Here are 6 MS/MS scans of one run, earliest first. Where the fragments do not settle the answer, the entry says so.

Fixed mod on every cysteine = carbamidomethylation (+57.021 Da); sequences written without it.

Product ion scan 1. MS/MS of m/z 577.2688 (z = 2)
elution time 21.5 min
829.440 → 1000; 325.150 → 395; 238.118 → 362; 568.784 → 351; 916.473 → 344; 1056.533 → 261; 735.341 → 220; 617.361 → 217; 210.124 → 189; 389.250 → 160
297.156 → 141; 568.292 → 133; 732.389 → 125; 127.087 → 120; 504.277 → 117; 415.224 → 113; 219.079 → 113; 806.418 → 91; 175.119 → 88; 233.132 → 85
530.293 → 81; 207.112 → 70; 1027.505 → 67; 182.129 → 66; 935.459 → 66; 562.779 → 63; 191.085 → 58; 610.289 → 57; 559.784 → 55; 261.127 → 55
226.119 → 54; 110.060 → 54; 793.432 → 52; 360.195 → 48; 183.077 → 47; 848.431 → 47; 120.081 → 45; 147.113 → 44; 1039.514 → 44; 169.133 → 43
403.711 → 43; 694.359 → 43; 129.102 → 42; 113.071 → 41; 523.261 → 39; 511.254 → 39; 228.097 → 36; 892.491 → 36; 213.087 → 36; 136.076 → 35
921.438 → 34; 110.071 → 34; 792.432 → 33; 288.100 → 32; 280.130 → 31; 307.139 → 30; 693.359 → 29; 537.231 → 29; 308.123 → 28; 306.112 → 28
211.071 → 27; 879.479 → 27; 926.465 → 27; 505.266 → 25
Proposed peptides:
1. M[+15.9949]ASLPDGSFGR (confidence 75%)
2. none of these (confidence 25%)
Labelled peaks: imm F 120.08; y1 175.12; a2 191.09; b2 219.08; b3-H2O 288.10; b3 306.11; y5 523.26; y7 735.34; y8 848.43; y9 935.46

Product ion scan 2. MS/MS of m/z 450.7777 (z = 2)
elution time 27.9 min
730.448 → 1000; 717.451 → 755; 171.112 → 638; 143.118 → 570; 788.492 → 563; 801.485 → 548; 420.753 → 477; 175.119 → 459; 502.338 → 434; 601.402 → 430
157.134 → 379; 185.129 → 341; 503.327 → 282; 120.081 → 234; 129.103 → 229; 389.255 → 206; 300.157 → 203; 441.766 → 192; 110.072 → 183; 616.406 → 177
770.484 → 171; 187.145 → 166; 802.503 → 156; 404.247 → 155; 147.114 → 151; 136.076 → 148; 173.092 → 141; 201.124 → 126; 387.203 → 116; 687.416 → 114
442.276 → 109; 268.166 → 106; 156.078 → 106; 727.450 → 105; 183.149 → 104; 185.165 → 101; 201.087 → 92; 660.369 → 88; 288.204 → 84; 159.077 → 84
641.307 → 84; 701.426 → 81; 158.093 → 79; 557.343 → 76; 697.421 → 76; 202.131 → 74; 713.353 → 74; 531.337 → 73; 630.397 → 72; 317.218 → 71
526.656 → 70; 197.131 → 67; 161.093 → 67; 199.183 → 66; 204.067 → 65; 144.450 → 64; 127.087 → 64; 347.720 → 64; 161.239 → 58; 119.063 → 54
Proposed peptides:
1. VAEVLTIR (confidence 99%)
Backbone bonds with an ion: 7 of 7
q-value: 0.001
Labelled peaks: a2 143.12; y1-NH3 158.09; b2 171.11; y1 175.12; y2 288.20; b3 300.16; y3 389.26; precursor-H2O++ 441.77; y4 502.34; y5 601.40; y6 730.45; y7 801.49

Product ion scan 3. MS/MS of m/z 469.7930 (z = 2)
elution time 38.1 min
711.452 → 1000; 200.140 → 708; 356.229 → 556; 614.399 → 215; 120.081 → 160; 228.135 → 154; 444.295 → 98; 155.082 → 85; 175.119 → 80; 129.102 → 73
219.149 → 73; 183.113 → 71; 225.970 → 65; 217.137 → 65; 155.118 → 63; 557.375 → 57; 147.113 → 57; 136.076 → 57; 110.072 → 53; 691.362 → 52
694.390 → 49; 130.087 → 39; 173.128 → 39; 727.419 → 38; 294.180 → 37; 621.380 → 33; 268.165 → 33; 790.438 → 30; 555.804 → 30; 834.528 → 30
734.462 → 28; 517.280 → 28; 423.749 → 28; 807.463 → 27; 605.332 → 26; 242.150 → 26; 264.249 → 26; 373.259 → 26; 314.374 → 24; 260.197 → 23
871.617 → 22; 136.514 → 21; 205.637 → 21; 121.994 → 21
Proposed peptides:
1. NLPGLAVVR (confidence 95%)
Backbone bonds with an ion: 6 of 8
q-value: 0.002
Labelled peaks: internal-PG 155.08; y1 175.12; a2 200.14; b2 228.14; internal-GLA 242.15; internal-LPG 268.17; y7++ 356.23; y3 373.26; y4 444.30; y5 557.38; y6 614.40; y7 711.45

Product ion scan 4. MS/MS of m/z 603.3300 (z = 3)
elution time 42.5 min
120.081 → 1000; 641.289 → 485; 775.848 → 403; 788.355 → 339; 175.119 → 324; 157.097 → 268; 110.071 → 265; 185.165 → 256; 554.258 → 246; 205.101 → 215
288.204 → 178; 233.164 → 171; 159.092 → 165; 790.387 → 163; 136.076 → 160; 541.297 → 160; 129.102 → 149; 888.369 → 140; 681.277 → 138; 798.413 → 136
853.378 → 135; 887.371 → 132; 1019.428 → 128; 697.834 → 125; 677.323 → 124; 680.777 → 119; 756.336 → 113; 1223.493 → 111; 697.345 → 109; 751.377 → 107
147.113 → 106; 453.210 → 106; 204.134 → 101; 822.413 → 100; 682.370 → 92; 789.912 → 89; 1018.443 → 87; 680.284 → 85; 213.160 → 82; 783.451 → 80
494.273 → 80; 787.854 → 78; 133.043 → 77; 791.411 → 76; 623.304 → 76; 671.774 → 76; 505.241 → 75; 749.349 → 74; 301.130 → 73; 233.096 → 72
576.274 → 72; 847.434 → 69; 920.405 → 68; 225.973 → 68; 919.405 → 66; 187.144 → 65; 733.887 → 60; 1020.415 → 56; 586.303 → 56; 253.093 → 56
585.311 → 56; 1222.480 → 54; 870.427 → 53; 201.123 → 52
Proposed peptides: none found

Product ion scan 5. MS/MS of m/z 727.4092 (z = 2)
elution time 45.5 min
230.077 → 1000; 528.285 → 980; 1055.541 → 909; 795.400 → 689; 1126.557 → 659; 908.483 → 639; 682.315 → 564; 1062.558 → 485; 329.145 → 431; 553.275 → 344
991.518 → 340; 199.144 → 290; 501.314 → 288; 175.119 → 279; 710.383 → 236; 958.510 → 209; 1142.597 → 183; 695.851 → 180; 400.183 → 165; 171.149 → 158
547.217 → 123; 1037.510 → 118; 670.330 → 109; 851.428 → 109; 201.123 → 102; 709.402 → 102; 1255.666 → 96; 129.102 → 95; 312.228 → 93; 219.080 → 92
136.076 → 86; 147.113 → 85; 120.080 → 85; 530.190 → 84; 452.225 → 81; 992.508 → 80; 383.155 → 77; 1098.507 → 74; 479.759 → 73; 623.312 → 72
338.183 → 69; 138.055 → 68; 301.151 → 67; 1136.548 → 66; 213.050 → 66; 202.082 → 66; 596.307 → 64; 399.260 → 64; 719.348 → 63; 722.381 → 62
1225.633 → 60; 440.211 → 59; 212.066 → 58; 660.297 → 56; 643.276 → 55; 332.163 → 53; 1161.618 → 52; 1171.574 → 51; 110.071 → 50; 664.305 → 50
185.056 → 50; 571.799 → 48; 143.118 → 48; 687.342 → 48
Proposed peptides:
1. VVLSPPNSPQFIR (confidence 65%)
2. none of these (confidence 35%)
Labelled peaks: imm F 120.08; a2 171.15; y1 175.12; b2 199.14; b3 312.23; b4 399.26; y8++ 479.76; y9++ 528.29; y10++ 571.80; y8 958.51; y10 1142.60

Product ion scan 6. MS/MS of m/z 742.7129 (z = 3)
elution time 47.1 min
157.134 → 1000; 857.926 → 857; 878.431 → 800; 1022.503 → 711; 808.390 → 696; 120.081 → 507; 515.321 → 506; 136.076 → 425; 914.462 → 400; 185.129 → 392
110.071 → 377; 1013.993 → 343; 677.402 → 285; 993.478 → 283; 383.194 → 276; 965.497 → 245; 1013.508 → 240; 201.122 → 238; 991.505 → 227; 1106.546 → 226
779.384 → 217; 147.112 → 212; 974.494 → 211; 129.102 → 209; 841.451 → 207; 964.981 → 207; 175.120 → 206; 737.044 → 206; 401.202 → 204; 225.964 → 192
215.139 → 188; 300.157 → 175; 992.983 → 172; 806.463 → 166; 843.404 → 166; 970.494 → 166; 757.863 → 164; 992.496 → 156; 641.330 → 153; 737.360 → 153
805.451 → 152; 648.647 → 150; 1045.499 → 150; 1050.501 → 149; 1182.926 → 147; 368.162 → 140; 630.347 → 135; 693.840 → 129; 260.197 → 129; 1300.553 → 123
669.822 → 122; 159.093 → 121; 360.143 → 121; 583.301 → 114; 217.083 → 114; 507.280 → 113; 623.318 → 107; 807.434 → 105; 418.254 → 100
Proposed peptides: not identified

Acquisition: The sample material stems from Scophthalmus maximus. Conditions of this sample: material: liver lipid droplets; time: 48 hours post-injection; treatment: PBS injection (control). Protein cleavage by trypsin. Instrument: Q Exactive HF; fragmentation: HCD.